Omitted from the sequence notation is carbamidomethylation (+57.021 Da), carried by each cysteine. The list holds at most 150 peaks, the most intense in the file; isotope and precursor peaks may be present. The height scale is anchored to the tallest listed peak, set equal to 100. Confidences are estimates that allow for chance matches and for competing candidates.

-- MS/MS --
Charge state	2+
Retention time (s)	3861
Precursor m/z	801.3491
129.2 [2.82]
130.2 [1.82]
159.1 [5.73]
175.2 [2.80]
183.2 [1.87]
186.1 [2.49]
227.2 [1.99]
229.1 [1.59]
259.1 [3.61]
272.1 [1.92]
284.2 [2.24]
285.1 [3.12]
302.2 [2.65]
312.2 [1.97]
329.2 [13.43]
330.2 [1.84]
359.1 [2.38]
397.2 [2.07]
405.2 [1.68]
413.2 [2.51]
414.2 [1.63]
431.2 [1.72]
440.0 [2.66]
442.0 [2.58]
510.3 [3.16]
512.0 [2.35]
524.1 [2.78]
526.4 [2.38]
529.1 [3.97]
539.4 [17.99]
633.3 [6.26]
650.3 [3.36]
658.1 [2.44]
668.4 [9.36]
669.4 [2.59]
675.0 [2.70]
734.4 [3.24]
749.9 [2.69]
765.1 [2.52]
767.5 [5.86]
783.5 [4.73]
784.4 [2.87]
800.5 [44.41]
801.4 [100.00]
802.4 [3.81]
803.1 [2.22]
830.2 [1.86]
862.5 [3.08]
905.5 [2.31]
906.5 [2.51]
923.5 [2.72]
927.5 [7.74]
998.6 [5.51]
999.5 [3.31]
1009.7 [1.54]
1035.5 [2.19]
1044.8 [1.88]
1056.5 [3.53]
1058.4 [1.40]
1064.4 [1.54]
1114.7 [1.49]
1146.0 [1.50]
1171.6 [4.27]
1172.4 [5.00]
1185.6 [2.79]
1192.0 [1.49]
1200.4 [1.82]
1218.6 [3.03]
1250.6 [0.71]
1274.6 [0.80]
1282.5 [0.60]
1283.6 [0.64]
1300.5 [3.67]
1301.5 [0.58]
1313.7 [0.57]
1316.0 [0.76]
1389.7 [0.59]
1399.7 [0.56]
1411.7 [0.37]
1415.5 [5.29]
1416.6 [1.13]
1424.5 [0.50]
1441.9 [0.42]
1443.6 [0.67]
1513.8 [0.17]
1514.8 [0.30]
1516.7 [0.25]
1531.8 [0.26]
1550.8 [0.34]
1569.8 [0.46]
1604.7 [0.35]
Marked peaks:
175.2: y1
329.2: y3
539.4: y5
668.4: y6
767.5: y7
927.5: y8
1056.5: y9
1171.6: y10
1300.5: y11
1415.5: y12
302.2: b2
431.2: b3
312.2: y3-NH3
650.3: y6-H2O
1282.5: y11-H2O
1283.6: y11-NH3
284.2: b2-H2O
413.2: b3-H2O
1399.7: a12
669.4: y6 iso1
1301.5: y11 iso1
1416.6: y12 iso1
Proposed peptide: WDEDECVEPLPGR
Confidence: 0.99
Alternatives: -
Mods: only the fixed ones; Error: +0.5 ppm; Intensity explained: 25%; Cleavages seen: 10 of 12; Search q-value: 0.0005; Observed mass: 1600.684 Da; Order taken from the database: P9-L10, P11-G12

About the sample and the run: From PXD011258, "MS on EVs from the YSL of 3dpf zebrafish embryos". This sample is of Danio rerio origin. Recorded for this sample: material: extracellular vesicles. Digestion protease: trypsin. Acquired on LTQ Orbitrap with HCD. Low-resolution MS/MS; allow 0.5 m/z on fragment masses.